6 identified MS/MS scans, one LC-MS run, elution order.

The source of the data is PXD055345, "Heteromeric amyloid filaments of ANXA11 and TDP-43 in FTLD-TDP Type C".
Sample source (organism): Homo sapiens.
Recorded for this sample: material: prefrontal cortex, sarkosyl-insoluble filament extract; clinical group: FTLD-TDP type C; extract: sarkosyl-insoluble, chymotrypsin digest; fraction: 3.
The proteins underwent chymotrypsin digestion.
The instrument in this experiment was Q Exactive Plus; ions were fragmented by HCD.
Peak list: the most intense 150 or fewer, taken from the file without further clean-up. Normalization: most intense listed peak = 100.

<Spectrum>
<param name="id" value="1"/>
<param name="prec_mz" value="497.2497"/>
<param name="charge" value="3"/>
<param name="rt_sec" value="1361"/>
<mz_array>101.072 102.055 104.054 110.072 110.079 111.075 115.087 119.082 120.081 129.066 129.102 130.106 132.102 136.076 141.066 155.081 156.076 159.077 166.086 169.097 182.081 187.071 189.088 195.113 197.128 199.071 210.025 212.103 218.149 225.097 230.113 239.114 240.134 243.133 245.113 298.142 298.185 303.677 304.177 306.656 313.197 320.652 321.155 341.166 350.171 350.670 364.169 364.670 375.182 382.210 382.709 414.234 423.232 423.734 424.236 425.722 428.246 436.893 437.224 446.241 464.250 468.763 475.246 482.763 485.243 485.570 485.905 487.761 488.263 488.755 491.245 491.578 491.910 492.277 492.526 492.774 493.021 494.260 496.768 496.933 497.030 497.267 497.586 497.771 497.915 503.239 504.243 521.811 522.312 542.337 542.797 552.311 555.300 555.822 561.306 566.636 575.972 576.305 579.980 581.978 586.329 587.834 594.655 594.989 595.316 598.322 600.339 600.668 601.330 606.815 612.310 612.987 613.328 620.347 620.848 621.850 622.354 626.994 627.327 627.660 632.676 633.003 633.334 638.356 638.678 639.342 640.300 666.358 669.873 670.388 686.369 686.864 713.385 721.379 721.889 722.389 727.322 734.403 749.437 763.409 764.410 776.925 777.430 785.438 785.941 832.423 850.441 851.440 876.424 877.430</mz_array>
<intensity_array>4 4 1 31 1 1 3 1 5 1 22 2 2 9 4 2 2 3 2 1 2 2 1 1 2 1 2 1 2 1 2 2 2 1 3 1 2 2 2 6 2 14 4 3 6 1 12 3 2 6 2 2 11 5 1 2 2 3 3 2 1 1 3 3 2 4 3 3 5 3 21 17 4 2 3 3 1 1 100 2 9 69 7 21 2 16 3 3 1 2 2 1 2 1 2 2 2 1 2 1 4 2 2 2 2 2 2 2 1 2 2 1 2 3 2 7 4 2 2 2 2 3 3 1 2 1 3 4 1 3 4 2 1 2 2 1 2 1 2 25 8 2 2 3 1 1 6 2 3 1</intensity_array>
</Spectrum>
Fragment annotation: 101.072: imm. Q, 104.054: imm. M, 110.072: imm. H, 111.075: imm. H iso1, 136.076: imm. Y, 182.081: y1, 212.103: int(PN), 225.097: int(HS), 320.652: b5++, 321.155: b5++ iso1, 364.169: b6++, 364.670: b6++ iso1, 375.182: b3, 382.210: y6++, 382.709: y6++ iso1, 425.722: y7++, 475.246: a4, 485.243: y8-H2O++, 491.245: p-H2O+++, 491.578: p-H2O+++ iso1, 491.910: p-H2O+++ iso2, 494.260: y8++, 503.239: b4, 504.243: b4 iso1, 552.311: y4, 640.300: b5, 666.358: y5, 727.322: b6, 763.409: y6, 764.410: y6 iso1, 832.423: y7-H2O, 850.441: y7, 851.440: y7 iso1
First choice: RSMQHSPNLRTY
Match probability: 99%
Elemental formula: C62H100N22O19S
Calculated monoisotopic mass: 1488.7256 Da
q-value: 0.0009
Protein's organism: Homo sapiens

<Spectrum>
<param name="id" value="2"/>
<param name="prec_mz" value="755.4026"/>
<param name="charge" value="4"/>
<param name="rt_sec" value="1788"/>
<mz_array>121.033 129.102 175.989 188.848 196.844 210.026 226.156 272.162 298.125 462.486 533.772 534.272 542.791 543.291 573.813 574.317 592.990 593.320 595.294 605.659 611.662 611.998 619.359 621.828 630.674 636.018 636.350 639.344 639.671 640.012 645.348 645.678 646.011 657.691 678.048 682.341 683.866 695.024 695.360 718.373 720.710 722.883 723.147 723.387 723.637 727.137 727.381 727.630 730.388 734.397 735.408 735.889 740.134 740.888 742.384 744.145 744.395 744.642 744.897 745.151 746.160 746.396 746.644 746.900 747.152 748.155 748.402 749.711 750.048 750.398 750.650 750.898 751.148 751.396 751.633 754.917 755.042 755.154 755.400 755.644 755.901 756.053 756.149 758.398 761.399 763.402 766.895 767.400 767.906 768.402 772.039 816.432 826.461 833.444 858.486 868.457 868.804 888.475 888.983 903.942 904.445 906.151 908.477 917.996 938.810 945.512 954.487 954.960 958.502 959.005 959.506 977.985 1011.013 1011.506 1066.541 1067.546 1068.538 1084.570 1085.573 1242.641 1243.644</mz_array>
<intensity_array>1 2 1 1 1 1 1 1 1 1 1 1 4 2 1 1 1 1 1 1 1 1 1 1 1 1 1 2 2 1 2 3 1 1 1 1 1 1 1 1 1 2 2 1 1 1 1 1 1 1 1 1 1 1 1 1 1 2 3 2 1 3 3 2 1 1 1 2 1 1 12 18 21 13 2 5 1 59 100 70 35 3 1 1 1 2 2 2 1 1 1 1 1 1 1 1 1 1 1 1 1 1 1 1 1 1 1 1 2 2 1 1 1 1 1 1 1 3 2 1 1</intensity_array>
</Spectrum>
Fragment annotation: 226.156: int(PK), 542.791: y10++, 543.291: y10++ iso1, 611.662: b17+++, 611.998: b17+++ iso1, 621.828: y12++, 645.348: b18+++, 645.678: b18+++ iso1, 646.011: b18+++ iso2, 683.866: b12++, 720.710: b20+++, 730.388: y7, 734.397: y14++, 750.650: p-H2O++++, 750.898: p-NH3++++, 751.148: p-NH3++++ iso1, 751.396: p-NH3++++ iso2, 755.154: p++++, 755.400: p++++ iso1, 755.644: p++++ iso2, 755.901: p++++ iso3, 763.402: b21+++, 766.895: b14-H2O++, 767.400: b14-NH3++, 767.906: b14-NH3++ iso1, 768.402: b14-NH3++ iso2, 816.432: y24+++, 858.486: y8, 868.457: y25+++, 888.475: b16++, 888.983: b16++ iso1, 908.477: b17-NH3++, 958.502: b18-H2O++, 959.005: b18-H2O++ iso1, 959.506: b18-H2O++ iso2, 1067.546: y10-NH3, 1084.570: y10, 1085.573: y10 iso1, 1242.641: y12, 1243.644: y12 iso1
First choice: ERERRLPSSPASPSPKGTPEKANERAGL as its M+1 isotope
Match probability: 90%
Elemental formula: C126H213N43O43
Calculated monoisotopic mass: 3016.5802 Da
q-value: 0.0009
Protein's organism: Homo sapiens

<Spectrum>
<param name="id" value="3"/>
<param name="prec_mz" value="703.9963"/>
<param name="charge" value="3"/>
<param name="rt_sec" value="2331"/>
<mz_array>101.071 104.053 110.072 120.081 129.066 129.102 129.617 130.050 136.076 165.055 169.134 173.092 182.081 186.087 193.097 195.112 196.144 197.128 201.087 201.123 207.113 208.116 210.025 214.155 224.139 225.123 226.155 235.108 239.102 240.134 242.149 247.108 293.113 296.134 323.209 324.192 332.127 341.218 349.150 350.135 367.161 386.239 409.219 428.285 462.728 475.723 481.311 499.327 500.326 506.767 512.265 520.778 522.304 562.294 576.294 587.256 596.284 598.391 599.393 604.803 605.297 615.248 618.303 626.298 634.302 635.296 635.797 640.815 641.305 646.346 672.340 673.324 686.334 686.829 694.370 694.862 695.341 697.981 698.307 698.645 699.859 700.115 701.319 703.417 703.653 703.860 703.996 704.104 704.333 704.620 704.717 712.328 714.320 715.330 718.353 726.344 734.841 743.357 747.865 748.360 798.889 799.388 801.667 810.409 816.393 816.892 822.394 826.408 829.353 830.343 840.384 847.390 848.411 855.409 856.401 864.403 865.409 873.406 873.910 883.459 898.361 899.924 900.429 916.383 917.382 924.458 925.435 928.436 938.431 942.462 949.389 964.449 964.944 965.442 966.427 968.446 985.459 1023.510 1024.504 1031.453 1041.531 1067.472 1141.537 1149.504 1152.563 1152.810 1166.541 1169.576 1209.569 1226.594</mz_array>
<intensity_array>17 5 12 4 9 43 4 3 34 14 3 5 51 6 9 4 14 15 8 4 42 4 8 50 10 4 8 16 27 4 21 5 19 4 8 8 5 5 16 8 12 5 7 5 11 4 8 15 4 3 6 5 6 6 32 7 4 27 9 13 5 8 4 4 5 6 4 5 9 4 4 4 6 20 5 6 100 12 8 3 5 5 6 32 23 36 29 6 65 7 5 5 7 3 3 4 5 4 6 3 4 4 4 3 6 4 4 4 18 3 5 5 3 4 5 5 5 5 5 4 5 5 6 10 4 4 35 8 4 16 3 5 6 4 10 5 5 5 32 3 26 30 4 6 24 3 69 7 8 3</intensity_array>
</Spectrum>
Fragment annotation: 101.071: imm. Q, 104.053: imm. M, 110.072: imm. H, 120.081: imm. F, 136.076: imm. Y, 182.081: y1, 207.113: a2, 208.116: a2 iso1, 235.108: b2, 293.113: y2-H2O, 332.127: int(MAE), 349.150: b6-NH3++, 475.723: y8-H2O++, 587.256: a5, 615.248: b5, 626.298: b11-H2O++, 635.296: b11++, 635.797: b11++ iso1, 640.815: y11++, 641.305: y5, 697.981: p-NH3+++, 712.328: y6, 714.320: b6, 715.330: b6 iso1, 734.841: b13++, 747.865: y13++, 748.360: y13++ iso1, 798.889: b14++, 799.388: b14++ iso1, 816.393: y14++, 816.892: y14++ iso1, 822.394: y7-H2O, 829.353: b7, 840.384: y7, 855.409: b15-H2O++, 864.403: b15++, 873.406: y15++, 873.910: y15++ iso1, 898.361: b8-H2O, 899.924: b16++, 900.429: b16++ iso1, 916.383: b8, 917.382: b8 iso1, 964.449: b17++, 964.944: b17++ iso1, 965.442: b17++ iso2, 968.446: y8, 1141.537: b10
First choice: SFENHVDSPKQQAKMAEY as its M+1 isotope
Match probability: 99%
Elemental formula: C91H137N25O31S
Calculated monoisotopic mass: 2107.9633 Da
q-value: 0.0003
Protein's organism: Homo sapiens

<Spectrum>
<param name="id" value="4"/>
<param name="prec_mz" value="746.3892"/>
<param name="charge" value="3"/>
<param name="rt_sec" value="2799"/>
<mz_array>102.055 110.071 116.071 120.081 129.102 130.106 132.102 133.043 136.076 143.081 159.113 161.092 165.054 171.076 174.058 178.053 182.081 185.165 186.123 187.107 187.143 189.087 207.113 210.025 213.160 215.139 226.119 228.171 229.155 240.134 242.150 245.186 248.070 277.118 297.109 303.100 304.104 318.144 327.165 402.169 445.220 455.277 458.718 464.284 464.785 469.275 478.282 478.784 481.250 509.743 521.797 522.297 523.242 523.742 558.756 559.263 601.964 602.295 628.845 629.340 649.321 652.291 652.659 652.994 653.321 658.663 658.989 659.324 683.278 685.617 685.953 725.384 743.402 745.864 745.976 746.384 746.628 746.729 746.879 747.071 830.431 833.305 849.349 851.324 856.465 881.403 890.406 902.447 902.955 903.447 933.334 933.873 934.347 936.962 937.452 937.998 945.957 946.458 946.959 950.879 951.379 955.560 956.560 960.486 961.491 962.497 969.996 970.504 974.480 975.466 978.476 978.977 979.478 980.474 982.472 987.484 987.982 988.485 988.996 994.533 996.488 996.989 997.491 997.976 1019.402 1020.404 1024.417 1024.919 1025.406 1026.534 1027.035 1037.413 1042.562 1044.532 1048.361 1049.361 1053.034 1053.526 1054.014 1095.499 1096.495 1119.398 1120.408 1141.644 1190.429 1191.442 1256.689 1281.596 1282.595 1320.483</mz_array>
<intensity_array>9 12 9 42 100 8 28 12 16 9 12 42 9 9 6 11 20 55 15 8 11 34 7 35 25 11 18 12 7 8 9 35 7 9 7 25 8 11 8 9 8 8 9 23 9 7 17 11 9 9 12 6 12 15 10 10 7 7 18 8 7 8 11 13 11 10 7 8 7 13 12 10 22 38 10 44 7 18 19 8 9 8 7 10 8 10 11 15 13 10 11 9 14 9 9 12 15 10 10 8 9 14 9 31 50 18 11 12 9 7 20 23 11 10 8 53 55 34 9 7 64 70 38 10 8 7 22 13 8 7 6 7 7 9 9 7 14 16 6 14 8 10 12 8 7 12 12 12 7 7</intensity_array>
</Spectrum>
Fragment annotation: 102.055: imm. E, 132.102: y1, 133.043: imm. C(cam), 185.165: a2, 213.160: b2, 245.186: y2, 469.275: b9-H2O++, 478.282: b9++, 478.784: b9++ iso1, 521.797: b10++, 522.297: b10++ iso1, 628.845: b12++, 902.447: b17++, 902.955: b17++ iso1, 936.962: b18-H2O++, 937.452: b18-NH3++, 945.957: b18++, 946.458: b18++ iso1, 946.959: b18++ iso2, 955.560: b9, 956.560: b9 iso1, 987.484: b19-H2O++, 987.982: b19-H2O++ iso1, 988.485: b19-H2O++ iso2, 996.488: b19++, 996.989: b19++ iso1, 997.491: b19++ iso2, 1053.034: b20++, 1095.499: y10, 1096.495: y10 iso1, 1256.689: b12, 1281.596: y12, 1282.595: y12 iso1
First choice: LVKKGENSVSVDGKC[+57.0215]SDSTLL as its M+1 isotope
Match probability: 90%
Elemental formula: C93H162N26O35S
Calculated monoisotopic mass: 2235.1417 Da
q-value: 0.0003
Protein's organism: Homo sapiens

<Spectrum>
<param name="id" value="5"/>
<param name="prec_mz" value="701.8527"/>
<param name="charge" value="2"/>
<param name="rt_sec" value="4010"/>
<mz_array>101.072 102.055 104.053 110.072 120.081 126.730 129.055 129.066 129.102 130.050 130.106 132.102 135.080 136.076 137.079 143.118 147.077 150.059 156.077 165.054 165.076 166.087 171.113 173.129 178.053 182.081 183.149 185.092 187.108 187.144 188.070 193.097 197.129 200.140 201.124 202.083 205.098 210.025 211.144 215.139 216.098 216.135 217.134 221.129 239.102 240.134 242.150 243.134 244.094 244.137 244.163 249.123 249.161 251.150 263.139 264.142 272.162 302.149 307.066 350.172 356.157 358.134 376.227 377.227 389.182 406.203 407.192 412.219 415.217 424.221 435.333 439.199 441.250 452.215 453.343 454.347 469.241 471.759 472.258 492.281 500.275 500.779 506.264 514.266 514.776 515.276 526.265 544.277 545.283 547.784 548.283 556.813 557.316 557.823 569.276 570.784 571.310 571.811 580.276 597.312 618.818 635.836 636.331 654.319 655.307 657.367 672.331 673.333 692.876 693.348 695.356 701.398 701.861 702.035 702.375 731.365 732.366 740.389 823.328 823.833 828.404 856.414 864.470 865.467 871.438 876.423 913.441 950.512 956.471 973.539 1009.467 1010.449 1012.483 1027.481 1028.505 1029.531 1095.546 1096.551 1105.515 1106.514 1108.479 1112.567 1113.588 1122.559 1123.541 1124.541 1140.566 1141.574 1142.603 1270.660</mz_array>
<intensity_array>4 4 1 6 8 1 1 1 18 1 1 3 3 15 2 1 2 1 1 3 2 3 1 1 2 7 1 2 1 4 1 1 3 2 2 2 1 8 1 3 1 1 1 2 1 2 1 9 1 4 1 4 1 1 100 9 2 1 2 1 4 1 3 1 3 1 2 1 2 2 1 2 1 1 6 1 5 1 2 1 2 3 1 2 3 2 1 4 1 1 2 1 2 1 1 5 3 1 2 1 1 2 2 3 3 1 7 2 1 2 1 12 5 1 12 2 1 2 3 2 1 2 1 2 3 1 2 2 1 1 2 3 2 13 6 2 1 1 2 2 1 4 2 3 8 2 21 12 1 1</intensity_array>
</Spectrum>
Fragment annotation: 101.072: imm. Q, 120.081: imm. F, 166.087: y1, 183.149: int(LP-CO), 185.092: int(PS), 187.108: int(SV), 211.144: int(LP), 216.098: int(DQ-CO), 216.135: b2, 244.094: int(DQ), 263.139: y2, 264.142: y2 iso1, 356.157: int(PSGN), 358.134: int(NDQ), 376.227: y3, 377.227: y3 iso1, 412.219: b4-NH3, 469.241: int(PSGNL), 472.258: y4-H2O, 526.265: b5-H2O, 544.277: b5, 545.283: b5 iso1, 570.784: b11++, 654.319: b6-H2O, 655.307: b6-NH3, 672.331: b6, 673.333: b6 iso1, 693.348: p-NH3++, 731.365: y7, 732.366: y7 iso1, 856.414: b8, 913.441: b9, 1009.467: b10-H2O, 1010.449: b10-NH3, 1027.481: b10, 1112.567: a11, 1122.559: b11-H2O, 1123.541: b11-NH3, 1124.541: b11-NH3 iso1, 1140.566: b11, 1141.574: b11 iso1
First choice: KSVNDQPSGNLPF
Match probability: 99%
Elemental formula: C61H95N17O21
Calculated monoisotopic mass: 1401.6888 Da
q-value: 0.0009
Protein's organism: Homo sapiens

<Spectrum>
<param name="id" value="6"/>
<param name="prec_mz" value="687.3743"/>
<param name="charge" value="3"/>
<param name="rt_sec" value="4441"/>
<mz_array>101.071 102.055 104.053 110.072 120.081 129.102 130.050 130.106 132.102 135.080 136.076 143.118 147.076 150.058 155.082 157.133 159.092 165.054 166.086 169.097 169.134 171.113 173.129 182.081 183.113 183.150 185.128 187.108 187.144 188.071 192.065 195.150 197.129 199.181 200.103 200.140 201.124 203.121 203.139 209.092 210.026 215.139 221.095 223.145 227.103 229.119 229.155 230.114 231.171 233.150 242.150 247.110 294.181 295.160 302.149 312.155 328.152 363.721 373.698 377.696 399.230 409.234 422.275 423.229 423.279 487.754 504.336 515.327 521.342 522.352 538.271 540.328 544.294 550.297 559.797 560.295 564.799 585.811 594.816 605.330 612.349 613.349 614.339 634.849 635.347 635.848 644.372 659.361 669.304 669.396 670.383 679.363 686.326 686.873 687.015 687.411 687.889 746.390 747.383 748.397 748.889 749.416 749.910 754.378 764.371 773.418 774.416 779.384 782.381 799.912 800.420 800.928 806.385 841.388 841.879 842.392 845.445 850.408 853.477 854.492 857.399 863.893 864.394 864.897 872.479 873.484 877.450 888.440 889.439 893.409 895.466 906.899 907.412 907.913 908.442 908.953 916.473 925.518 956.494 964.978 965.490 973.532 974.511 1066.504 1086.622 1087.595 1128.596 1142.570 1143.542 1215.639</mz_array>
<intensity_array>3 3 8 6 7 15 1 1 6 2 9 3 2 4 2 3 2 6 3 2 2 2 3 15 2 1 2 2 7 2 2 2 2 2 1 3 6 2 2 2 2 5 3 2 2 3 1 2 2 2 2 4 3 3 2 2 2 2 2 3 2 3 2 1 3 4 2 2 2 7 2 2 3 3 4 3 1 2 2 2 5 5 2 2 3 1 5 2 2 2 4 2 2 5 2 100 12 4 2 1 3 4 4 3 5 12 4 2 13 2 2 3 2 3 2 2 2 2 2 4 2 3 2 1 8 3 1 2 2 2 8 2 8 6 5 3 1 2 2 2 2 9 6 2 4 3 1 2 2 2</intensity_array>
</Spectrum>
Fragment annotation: 102.055: imm. E, 104.053: imm. M, 129.102: b2++, 132.102: y1, 373.698: b7++, 423.229: b8++, 487.754: b9++, 515.327: y4, 544.294: b10++, 585.811: b11-H2O++, 594.816: b11++, 614.339: b6-NH3, 635.347: b12-H2O++, 635.848: b12-H2O++ iso1, 644.372: y5, 746.390: b7, 773.418: y6, 774.416: y6 iso1, 845.445: b8, 872.479: y7, 873.484: y7 iso1, 956.494: b9-H2O, 973.532: y8, 974.511: b9, 1086.622: y9, 1087.595: b10, 1215.639: y10
First choice: KKVAGM[+15.9949]DVELTVEERNLL
Match probability: 99%
Elemental formula: C88H154N24O30S
Calculated monoisotopic mass: 2059.0983 Da
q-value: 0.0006
Protein's organism: Homo sapiens